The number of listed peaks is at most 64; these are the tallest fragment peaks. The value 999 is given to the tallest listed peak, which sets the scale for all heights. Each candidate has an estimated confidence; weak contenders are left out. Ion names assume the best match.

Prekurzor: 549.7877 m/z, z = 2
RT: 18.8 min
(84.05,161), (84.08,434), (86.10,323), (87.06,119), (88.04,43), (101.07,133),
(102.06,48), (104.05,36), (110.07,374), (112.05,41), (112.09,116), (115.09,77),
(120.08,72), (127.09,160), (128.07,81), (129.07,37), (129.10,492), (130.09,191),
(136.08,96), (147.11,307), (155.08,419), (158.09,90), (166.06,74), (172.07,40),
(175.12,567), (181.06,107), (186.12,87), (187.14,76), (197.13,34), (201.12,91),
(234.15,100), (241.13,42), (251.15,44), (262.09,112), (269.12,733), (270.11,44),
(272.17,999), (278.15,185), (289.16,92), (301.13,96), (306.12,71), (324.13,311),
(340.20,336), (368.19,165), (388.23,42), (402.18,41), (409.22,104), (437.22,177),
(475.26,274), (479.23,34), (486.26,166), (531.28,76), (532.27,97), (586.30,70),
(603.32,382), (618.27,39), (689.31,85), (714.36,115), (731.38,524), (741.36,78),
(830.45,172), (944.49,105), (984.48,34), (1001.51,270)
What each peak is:
175.12  y1
289.16  y2
388.23  y3
475.26  y4
603.32  y5
731.38  y6
830.45  y7
944.49  y8
1001.51  y9
155.08  b2
269.12  b3
368.19  b4
158.09  y1-NH3
586.30  y5-NH3
714.36  y6-NH3
984.48  y9-NH3
127.09  a2
241.13  a3
340.20  a4
84.05  Q-NH3 immonium
87.06  N immonium
101.07  Q immonium
112.09  R-NH3 immonium
Proposed sequence: PGNVQQSVNR (confident, 99%)
Error: +2.8 ppm; Matched intensity: 46%; Bonds covered: 9 of 9; Protein: Serine/threonine-protein kinase LATS1 (LATS1, O95835); Position in protein: 165-174; Organism: Homo sapiens; Neutral mass: 1097.561 Da; Stretches of unproven order: none

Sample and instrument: Biological source: Homo sapiens. Conditions of this sample: material: cell line; strain: HEYA8. Protease for the digest: trypsin. Acquired with HCD fragmentation.